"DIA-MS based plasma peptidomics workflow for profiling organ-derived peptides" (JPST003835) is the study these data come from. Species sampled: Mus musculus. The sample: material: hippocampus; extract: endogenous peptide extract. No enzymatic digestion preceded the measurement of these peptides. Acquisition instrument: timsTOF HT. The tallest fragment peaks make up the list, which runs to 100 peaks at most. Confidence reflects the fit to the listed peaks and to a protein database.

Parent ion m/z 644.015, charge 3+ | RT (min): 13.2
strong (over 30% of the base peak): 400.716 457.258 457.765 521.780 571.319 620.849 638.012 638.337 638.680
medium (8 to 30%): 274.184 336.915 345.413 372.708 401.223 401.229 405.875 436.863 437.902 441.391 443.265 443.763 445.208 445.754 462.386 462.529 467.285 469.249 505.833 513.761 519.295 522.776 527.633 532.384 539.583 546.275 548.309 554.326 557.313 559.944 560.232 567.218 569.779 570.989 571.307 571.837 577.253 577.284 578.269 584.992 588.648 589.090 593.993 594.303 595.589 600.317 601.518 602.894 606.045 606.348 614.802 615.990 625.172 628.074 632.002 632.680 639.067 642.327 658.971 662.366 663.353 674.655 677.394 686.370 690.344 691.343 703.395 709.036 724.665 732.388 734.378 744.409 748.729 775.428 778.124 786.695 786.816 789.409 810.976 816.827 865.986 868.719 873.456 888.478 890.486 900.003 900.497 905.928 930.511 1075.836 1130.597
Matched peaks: 577.25 = y_5, 690.34 = y_6, 789.41 = y_7, 888.48 = y_8, 1130.60 = y_10, 865.99 = y_15++, 606.35 = b_5, 400.72 = b_7++, 457.26 = b_8++, 521.78 = b_9++, 571.32 = b_10++, 620.85 = b_11++, 677.39 = b_12++, 560.23 = y_5-NH3, 890.49 = b_16-H2O++, 638.01 = prec-H2O+++, 638.34 = prec-NH3+++
Suggested sequence: AQLRHHGLEVVIKNDSN
Confidence: 99%
Modified residues: none
Calculated mass: 1929.0181 Da
Bond coverage: 8 of 16
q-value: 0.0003
Protein match: Upstream stimulatory factor 1 (Usf1, Q61069)
Residues: 294-310
Protein's organism: Mus musculus
Order taken from the database: A1-Q2, L3-H5, H6-G7, K13-N17